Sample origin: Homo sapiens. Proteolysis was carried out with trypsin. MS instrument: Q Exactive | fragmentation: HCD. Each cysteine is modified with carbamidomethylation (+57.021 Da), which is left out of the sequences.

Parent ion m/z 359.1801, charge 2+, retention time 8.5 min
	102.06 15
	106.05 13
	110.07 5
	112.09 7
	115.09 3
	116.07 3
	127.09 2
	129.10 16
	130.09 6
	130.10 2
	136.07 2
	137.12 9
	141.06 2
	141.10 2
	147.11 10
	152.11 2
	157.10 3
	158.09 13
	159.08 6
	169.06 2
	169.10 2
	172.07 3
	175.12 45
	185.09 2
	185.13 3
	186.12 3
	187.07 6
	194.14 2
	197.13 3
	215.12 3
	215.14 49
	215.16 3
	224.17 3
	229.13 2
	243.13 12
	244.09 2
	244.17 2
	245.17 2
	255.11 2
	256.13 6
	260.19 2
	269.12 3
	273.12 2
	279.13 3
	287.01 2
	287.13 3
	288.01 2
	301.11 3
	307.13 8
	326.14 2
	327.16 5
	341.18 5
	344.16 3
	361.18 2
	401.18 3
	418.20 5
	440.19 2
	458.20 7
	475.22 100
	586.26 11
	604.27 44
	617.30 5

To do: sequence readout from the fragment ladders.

Precursor at m/z 359.1801 and 2+, hence neutral mass 716.346 Da.

y ladder, read from the C-terminal end, beginning with water plus a proton (19.018):
y1 175.12: +156.10 = R
y ion 361.18: +186.06 = a gap that fits W, or A + D, or E + G (order open)
y ion 418.20: +57.02 = G
y ion 475.22: +57.02 = G
y ion 604.27: +129.05 = E
From the last y ion to the intact peptide (MH+): 113.08 = L/I

What the steps support is LEGG<186.06>R; they leave the rest open. L stands for leucine or isoleucine, which have the same mass.

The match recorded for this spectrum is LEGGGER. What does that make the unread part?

- GE: calculated 186.064, observed 186.06
Its calculated mass is 716.345 Da, and the precursor gives 716.346.

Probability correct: 0.99
Interpreted peaks: 175.12 -> y1 | 361.18 -> y3 | 418.20 -> y4 | 475.22 -> y5 | 604.27 -> y6 | 243.13 -> b2 | 158.09 -> y1-NH3 | 287.13 -> y2-NH3 | 344.16 -> y3-NH3 | 401.18 -> y4-NH3 | 458.20 -> y5-NH3 | 586.26 -> y6-H2O | 215.14 -> a2 | 159.08 -> int(EG-CO) | 169.06 -> int(EG-H2O) | 172.07 -> int(GGG) | 187.07 -> int(EG) | 244.09 -> int(EGG) | 301.11 -> int(EGGG) | 102.06 -> imm E | 112.09 -> imm R-NH3